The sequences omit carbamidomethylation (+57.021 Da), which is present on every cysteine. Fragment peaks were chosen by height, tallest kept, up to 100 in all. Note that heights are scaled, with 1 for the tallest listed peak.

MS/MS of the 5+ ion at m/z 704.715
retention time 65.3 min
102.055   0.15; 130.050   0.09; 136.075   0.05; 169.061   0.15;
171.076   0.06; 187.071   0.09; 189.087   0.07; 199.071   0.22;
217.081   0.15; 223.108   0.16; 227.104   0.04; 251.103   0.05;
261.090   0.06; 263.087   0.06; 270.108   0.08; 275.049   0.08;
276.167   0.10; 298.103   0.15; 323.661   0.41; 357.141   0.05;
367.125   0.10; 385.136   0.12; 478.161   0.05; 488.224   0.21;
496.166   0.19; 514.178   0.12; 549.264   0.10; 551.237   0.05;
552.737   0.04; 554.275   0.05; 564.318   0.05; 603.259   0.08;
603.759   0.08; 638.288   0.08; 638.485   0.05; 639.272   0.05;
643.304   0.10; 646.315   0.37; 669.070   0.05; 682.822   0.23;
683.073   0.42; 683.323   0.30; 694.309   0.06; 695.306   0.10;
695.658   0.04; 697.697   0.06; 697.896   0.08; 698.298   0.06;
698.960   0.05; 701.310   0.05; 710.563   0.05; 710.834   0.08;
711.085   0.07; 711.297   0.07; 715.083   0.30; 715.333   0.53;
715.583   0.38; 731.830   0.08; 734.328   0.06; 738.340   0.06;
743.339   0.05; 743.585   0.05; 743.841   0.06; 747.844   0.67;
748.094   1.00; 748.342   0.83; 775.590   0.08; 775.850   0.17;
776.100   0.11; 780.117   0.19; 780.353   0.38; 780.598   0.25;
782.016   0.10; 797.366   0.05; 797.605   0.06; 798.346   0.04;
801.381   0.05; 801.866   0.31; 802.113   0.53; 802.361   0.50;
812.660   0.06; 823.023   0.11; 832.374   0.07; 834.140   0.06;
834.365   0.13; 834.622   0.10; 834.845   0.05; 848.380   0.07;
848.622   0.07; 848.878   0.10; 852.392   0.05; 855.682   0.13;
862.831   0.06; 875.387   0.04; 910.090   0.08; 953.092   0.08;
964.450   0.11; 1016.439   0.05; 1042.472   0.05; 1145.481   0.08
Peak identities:
y2: 276.167
y5: 549.264
y6: 646.315
y6^2+: 323.661
y8: 832.374
y18^2+: 964.450
y18^3+: 643.304
y26^3+: 910.090
y27^3+: 953.092
b2: 187.071
b2-H2O: 169.061
b3-H2O: 298.103
b4-H2O: 385.136
b5-H2O: 514.178
a1: 102.055
precursor-NH3^5+: 701.310
Candidate peptides:
1. EGESEMEGGSEREGKPEIEGKPESEGEPGSETR	highly likely
Formula: C140H223N41O63S | Theoretical neutral mass: 3518.5227 Da | Share of listed intensity explained: 16% | Cleavages seen: 8 of 32

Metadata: The origin of the sample is Homo sapiens. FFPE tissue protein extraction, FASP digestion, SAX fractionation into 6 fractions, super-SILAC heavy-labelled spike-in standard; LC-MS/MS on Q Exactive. Experimental condition: material: prostate tissue, FFPE radical prostatectomy; extract: whole cell protein extract, FASP digest; method: super-SILAC spike-in, SAX fractionation, Q Exactive. Enzyme: trypsin. The data were collected using HCD fragmentation.